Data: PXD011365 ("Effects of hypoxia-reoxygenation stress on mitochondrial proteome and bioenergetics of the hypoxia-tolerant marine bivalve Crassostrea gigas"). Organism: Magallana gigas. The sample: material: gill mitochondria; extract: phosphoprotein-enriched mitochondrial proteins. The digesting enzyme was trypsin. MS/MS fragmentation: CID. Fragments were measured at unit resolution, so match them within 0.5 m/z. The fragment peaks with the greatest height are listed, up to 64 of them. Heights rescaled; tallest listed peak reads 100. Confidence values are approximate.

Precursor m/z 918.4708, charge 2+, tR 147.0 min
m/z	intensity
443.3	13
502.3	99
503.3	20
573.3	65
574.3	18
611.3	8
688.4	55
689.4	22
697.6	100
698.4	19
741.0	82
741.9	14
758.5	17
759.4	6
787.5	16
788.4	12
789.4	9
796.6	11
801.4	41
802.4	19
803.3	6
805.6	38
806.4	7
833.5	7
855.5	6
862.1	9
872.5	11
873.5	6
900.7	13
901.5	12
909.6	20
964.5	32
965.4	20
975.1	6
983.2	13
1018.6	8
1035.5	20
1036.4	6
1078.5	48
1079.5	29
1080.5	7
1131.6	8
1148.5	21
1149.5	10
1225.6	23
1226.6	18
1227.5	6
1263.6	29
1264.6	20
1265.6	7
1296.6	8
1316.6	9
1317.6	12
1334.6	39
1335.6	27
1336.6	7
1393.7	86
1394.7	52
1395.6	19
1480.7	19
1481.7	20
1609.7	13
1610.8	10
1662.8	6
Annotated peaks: 502.3 y4+, 573.3 y5+, 688.4 y6+, 801.4 y7+, 964.5 y8+, 1078.5 y9+, 1225.6 y10+, 1296.6 y11+, 1393.7 y12+, 697.6 y12++, 1480.7 y13+, 741.0 y13++, 1609.7 y14+, 805.6 y14++, 862.1 y15++, 443.3 b4+, 611.3 b6+, 758.5 b7+, 872.5 b8+, 1035.5 b9+, 1148.5 b10+, 1263.6 b11+, 1334.6 b12+, 855.5 b8-NH3+, 1131.6 b10-NH3+, 1316.6 b12-H2O+, 1317.6 b12-NH3+, 909.6 precursor-H2O++, 503.3 y4+ M+1, 574.3 y5+ M+1, 689.4 y6+ M+1, 759.4 b7+ M+1, 802.4 y7+ M+1, 873.5 b8+ M+1, 965.4 y8+ M+1, 1036.4 b9+ M+1, 1079.5 y9+ M+1, 1149.5 b10+ M+1, 1226.6 y10+ M+1, 1264.6 b11+ M+1, 1335.6 b12+ M+1, 1394.7 y12+ M+1, 1481.7 y13+ M+1, 1610.8 y14+ M+1
Hits:
1) IIESPAFNYLDAPVMR: almost certain
Modifications: none
Molecular formula: C84H130N20O24S
Calculated monoisotopic mass: 1834.9288 Da
Precursor mass error: -0.9 ppm
Explained intensity: 86%
Bonds covered: 12 of 15
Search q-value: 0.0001
Residues the ladder does not order: P13-R16